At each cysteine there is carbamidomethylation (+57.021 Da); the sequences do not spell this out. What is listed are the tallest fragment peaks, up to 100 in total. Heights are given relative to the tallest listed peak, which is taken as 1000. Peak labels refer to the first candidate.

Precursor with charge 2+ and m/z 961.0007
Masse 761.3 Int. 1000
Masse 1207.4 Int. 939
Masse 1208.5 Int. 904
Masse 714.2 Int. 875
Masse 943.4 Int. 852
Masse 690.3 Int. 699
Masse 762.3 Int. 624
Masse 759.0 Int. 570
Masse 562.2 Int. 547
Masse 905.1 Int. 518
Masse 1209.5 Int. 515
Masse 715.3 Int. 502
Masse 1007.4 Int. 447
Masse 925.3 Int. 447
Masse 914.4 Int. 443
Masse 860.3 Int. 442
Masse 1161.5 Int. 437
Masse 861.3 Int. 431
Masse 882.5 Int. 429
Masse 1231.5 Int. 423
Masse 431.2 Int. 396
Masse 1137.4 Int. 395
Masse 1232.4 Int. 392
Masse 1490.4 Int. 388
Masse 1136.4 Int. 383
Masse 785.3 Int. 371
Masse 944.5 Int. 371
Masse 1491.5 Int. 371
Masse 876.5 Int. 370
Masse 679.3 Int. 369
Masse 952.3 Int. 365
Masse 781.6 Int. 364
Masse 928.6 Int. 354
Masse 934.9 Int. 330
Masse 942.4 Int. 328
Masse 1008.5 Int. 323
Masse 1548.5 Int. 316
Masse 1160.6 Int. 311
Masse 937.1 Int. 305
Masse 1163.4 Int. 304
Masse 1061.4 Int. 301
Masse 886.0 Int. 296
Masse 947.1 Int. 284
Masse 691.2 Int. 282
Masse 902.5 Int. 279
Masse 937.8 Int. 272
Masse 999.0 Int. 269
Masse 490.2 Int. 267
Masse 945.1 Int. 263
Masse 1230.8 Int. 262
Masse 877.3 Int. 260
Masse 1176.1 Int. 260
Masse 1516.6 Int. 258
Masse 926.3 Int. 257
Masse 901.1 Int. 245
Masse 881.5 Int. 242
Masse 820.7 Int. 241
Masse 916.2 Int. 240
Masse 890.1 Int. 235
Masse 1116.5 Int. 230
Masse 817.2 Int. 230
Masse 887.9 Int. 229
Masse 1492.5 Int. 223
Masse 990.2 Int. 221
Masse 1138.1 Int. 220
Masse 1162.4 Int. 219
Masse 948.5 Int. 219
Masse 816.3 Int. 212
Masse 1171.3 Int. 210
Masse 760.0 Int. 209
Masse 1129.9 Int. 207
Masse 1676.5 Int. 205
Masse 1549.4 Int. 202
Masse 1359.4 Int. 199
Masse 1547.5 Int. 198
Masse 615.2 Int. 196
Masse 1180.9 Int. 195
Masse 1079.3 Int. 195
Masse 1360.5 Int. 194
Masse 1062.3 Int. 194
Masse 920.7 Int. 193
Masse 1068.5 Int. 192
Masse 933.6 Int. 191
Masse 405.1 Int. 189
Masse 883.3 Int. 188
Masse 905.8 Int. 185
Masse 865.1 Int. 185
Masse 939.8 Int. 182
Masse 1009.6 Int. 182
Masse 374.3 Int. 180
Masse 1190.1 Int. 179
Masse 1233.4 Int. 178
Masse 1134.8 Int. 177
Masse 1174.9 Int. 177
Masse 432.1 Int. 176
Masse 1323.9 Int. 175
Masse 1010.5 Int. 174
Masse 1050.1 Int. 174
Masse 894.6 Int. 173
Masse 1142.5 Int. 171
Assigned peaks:
405.1  b4+
431.2  y4+
562.2  y5+
615.2  b6+
690.3  y6+
691.2  y6+ isotope
714.2  b7+
715.3  b7+ isotope
759.0  y14++
761.3  y7+
762.3  y7+ isotope
785.3  b8+
816.3  y15++
860.3  y8+
890.1  y16++
914.4  b9+
925.3  y17++
1007.4  y9+
1008.5  y9+ isotope
1061.4  b10+
1062.3  b10+ isotope
1136.4  y10+
1142.5  b11-H2O+
1160.6  b11+
1207.4  y11+
1208.5  y11+ isotope
1231.5  b12+
1232.4  b12+ isotope
1516.6  y14+
1547.5  b15+
Best match: AAFDPLVAEFVAQMGQVK
Assignment confidence: 99%
Modified residues: none
Elemental formula: C88H137N21O25S
Calculated mass: 1919.9815 Da
Precursor mass error: +2.8 ppm
Observed mass: 1919.987 Da
Order not fixed by the main ion series: P5-L6, Q16-K18

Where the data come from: Digestion enzyme: trypsin. These are CID spectra. Fragments were measured at unit resolution, so match them within 0.5 m/z.